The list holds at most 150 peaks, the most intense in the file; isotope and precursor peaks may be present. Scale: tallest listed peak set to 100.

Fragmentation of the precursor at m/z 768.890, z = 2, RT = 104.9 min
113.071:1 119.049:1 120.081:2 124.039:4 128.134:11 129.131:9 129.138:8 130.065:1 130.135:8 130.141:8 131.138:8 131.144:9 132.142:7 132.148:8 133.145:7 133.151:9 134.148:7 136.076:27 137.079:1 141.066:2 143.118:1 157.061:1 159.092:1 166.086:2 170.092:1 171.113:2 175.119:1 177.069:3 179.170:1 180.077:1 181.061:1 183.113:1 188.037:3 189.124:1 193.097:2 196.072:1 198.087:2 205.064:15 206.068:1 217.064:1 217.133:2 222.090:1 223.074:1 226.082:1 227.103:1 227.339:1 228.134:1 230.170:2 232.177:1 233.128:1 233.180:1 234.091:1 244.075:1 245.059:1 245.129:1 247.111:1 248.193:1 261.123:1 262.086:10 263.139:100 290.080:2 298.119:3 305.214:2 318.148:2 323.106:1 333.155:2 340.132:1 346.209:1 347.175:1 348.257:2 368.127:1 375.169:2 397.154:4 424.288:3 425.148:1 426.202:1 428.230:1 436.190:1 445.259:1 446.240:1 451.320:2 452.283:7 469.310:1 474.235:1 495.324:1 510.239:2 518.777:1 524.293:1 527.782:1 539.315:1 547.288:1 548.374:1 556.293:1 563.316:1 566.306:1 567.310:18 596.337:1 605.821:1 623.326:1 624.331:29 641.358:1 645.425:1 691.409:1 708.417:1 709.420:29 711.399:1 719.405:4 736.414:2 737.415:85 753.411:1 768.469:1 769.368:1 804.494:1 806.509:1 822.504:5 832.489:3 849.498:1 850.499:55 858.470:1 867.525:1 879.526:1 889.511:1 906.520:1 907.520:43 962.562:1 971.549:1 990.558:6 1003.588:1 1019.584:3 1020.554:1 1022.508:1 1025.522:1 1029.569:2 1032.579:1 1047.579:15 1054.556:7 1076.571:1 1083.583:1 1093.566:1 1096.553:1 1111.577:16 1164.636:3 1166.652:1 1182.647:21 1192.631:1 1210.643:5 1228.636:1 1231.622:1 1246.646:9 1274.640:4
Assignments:
y1 166.086
y2 263.139
y3 426.202
b1 452.283
b2 567.310
b3 624.331
b4 737.415
b5 850.499
b6 907.520
b7 1054.556
b8 1111.577
b9 1274.640
y2-H2O 245.129
b4-H2O 719.405
b5-H2O 832.489
b6-H2O 889.511
b7-CH4SO 990.558
b8-CH4SO 1047.579
b8-H2O 1093.566
b9-CH4SO 1210.643
a1 424.288
a2 539.315
a3 596.337
a4 709.420
a5 822.504
a6 879.526
a8 1083.583
a9 1246.646
internal-GI-CO 143.118
internal-GI 171.113
internal-GM(ox)-CO 177.069
internal-GM(ox) 205.064
internal-YP-CO 233.128
internal-YP 261.123
internal-GM(ox)G 262.086
internal-LGM(ox) 318.148
internal-M(ox)GY 368.127
internal-LGM(ox)G 375.169
internal-GM(ox)GY 425.148
imm F 120.081
imm Y 136.076
tag ion 305.214
reporter ion 128.134
reporter ion 129.131
reporter ion 129.138
reporter ion 130.135
reporter ion 130.141
reporter ion 131.138
reporter ion 131.144
reporter ion 132.142
reporter ion 132.148
reporter ion 133.145
reporter ion 133.151
reporter ion 134.148
imm Y isotope 137.079
internal-GM(ox) isotope 206.068
Peptide: (tmtpro)-FDGILGM(ox)GYPF (prob. 0.99)
Chemical formula: C67[13C]7H106N12[15N]2O19S
Bond coverage: 10 of 10
Taxon: Rattus norvegicus
Observed mass: 1535.765 Da
Residues whose order the peaks leave open: none

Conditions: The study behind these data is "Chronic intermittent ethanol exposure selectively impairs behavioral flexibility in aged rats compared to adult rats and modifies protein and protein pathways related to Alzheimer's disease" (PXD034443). The analysed material came from Rattus norvegicus. The sample: material: hippocampus; time: aged (70 weeks old at start); tmt mix: ethanol gavage and water gavage rats; fraction: 10. Enzyme used for proteolysis: trypsin. Note that the instrument was Q Exactive HF.